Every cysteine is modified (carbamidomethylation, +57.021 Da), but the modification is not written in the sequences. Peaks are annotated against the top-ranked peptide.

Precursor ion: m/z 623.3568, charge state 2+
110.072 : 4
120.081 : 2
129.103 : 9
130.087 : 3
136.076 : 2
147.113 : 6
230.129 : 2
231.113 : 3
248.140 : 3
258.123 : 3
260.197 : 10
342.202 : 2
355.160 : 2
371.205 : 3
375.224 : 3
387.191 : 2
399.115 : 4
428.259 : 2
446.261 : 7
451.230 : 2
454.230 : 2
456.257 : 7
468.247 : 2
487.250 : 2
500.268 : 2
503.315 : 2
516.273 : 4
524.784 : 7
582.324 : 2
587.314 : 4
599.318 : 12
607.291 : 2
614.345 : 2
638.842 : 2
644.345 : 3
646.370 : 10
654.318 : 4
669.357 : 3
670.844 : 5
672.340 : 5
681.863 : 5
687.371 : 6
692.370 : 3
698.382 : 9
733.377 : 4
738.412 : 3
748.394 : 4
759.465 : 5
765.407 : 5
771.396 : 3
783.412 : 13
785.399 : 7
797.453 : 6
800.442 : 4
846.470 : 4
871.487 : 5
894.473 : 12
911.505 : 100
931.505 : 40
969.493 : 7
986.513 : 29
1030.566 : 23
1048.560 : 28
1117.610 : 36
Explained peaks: 147.113 [y(1)] | 260.197 [y(2)] | 375.224 [y(3)] | 446.261 [y(4)] | 646.370 [y(6)] | 759.465 [y(7)] | 931.505 [y(9)] | 1030.566 [y(10)] | 1117.610 [y(11)] | 487.250 [b(5)] | 687.371 [b(7)] | 800.442 [b(8)] | 871.487 [b(9)] | 986.513 [b(10)] | 129.103 [y(1)-18] | 130.087 [y(1)-17] | 582.324 [b(6)-18] | 669.357 [b(7)-18] | 783.412 [b(8)-17] | 969.493 [b(10)-17] | 614.345 [prec-18^2]
Best hit: KSVGDLSIADLK, near certain, 99%
Molecular formula: C54H96N14O19
Calculated monoisotopic mass: 1244.6976 Da
Bond coverage: 10 of 11
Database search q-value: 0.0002
Source protein: Phosphoglycerate kinase (A6XGS2)
Protein positions: 39-50
Observed mass: 1244.699 Da
Order not shown by the fragments: G4-D5

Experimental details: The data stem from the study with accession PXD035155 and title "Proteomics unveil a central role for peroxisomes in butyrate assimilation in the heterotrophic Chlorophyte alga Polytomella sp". Taxonomy: Polytomella sp. SAG 198.80. Recorded for this sample: strain: SAG 198.80; material: cells; medium: HAP medium with acetate (1 gC/L); time: exponential growth phase. The proteins had been digested by trypsin. Note that the instrument was Q Exactive HF.